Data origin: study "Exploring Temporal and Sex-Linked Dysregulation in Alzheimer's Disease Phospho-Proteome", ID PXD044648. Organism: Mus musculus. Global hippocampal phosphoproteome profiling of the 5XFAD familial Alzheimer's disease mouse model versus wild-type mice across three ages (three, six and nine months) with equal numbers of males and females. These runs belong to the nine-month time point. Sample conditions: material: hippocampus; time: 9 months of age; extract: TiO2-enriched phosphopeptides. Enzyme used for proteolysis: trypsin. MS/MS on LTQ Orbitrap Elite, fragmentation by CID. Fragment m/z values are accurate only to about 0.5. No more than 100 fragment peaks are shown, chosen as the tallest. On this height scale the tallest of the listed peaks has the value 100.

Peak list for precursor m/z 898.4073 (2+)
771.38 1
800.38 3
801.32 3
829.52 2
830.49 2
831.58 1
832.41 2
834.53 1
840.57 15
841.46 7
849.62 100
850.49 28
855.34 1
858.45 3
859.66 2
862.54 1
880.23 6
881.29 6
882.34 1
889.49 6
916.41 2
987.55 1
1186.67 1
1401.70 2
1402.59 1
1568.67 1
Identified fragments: 849.62 -> p-H3PO4^2; 889.49 -> p-H2O^2; 880.23 -> b10; 916.41 -> y10; 829.52 -> y9
Leading candidate: RAS(ph)GSAGAAASPSAAAAGER
Confidence: fair
Other possibilities: RASGS(ph)AGAAASPSAAAAGER [speculative]
The peaks do not settle the modification site.
Precursor neutral mass: 1794.800 Da